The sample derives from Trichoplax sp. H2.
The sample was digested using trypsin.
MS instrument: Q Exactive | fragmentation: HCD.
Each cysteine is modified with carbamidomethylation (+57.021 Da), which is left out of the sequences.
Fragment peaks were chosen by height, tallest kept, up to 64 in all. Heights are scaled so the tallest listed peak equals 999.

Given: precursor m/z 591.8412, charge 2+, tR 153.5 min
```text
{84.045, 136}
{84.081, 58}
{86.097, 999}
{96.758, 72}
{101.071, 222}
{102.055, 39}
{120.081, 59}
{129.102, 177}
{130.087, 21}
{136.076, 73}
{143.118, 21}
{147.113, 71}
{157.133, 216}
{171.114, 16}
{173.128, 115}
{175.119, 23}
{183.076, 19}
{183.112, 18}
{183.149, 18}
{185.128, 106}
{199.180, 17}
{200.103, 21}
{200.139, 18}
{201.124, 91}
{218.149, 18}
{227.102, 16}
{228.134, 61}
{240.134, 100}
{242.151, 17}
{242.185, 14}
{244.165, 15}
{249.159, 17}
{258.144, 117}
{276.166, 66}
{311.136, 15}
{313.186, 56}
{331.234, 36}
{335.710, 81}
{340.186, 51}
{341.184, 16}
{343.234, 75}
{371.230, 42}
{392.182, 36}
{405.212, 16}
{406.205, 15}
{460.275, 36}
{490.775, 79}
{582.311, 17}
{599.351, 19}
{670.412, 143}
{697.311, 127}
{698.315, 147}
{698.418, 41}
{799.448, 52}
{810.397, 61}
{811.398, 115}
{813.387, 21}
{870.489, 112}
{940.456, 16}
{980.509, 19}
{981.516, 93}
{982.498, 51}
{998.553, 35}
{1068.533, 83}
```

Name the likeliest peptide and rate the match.
ALQAEPIEIAK
Estimated probability: 0.99

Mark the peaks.
84.045 immonium E-H2O
84.081 immonium K-NH3
86.097 immonium L/I
101.071 immonium Q
102.055 immonium E
129.102 y1-H2O
130.087 y1-NH3
147.113 y1
157.133 a2
185.128 b2
200.103 internal-QA
200.139 y2-H2O
201.124 y2-NH3
218.149 y2
227.102 internal-EP
242.151 internal-LQ
313.186 b3
331.234 y3
335.710 y6++
340.186 internal-EPI
460.275 y4
490.775 y9-H2O++
670.412 y6
799.448 y7
870.489 y8
981.516 y9-NH3
998.553 y9
Looks chimeric with: ISGLIYEETR (2+, m/z 590.81): y1 175.119, b3 258.144, y2 276.166, b4 371.230, y5 697.311, y6 810.397